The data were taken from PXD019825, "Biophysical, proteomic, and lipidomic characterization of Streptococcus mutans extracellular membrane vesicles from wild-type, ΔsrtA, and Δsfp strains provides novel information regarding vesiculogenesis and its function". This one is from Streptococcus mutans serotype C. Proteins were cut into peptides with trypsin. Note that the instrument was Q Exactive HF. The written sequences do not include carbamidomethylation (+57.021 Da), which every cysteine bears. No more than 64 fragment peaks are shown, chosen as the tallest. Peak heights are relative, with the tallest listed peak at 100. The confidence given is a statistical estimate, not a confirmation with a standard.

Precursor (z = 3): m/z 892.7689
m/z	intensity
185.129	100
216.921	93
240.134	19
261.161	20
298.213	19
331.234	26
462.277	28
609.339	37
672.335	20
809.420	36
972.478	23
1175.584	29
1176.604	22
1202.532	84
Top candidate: LALFEEKNETWLDDYAEFMAIK
Reliability: 90%
PTMs: none; Formula: C124H182N26O38S; Intensity explained: 76%; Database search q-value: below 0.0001; Residues whose order the peaks leave open: L1-A2, F4-T10, W11-L12, A16-E17, A20-K22
Assigned peaks:
* 185.129 = b2
* 261.161 = int(LF)
* 298.213 = b3
* 331.234 = y3
* 462.277 = y4
* 609.339 = y5
* 672.335 = b11-H2O²⁺
* 809.420 = y7
* 972.478 = y8
* 1175.584 = b10
* 1202.532 = y10